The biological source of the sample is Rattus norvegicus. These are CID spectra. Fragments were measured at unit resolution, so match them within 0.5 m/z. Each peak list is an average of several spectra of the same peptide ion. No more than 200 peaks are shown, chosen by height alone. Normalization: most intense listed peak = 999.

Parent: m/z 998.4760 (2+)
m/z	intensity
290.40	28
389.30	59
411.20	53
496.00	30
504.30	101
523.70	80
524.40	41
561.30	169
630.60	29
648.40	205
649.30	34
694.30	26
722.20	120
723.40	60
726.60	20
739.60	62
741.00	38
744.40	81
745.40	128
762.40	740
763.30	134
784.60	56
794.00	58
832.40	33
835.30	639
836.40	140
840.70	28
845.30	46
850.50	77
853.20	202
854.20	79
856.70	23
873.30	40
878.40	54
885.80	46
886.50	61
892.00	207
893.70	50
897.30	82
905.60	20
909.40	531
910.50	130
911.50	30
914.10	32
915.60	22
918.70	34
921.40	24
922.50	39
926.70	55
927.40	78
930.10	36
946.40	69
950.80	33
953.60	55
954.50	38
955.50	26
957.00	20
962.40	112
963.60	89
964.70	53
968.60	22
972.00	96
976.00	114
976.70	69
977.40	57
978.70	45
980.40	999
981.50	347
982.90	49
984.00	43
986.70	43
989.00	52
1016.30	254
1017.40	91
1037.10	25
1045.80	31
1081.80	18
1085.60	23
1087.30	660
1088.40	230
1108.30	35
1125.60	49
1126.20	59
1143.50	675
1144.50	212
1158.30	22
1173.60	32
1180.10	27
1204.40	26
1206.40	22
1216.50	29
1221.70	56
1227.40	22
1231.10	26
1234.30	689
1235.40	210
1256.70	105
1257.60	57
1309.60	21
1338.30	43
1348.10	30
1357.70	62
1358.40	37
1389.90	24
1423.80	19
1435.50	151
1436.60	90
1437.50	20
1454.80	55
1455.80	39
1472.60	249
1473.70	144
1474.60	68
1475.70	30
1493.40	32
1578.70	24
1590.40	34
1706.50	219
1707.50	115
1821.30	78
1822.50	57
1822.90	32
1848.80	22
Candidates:
  Q(-17.03)WLIDTLYAFNSGDVDR	99%
Mods: cyclisation to pyroglutamate on Q1
Elemental formula: C91H130N22O29
Species: Rattus norvegicus
Labelled peaks: 389.30 -> y3, 411.20 -> b3, 504.30 -> y4, 524.40 -> b4, 561.30 -> y5, 648.40 -> y6, 649.30 -> y6 M+1, 722.20 -> b6-18, 744.40 -> y7-18, 745.40 -> y7-17, 762.40 -> y7, 763.30 -> y7 M+1, 835.30 -> b7-18, 853.20 -> b7, 854.20 -> b7 M+1, 909.40 -> y8, 910.50 -> y8 M+1, 962.40 -> y9-18, 980.40 -> y9, 981.50 -> y9 M+1, 1016.30 -> b8, 1017.40 -> b8 M+1, 1087.30 -> b9, 1088.40 -> b9 M+1, 1143.50 -> y10, 1144.50 -> y10 M+1, 1216.50 -> b10-18, 1234.30 -> b10, 1235.40 -> b10 M+1, 1256.70 -> y11, 1257.60 -> y11 M+1, 1357.70 -> y12, 1435.50 -> b12, 1436.60 -> b12 M+1, 1472.60 -> y13, 1473.70 -> y13 M+1, 1706.50 -> b15, 1707.50 -> b15 M+1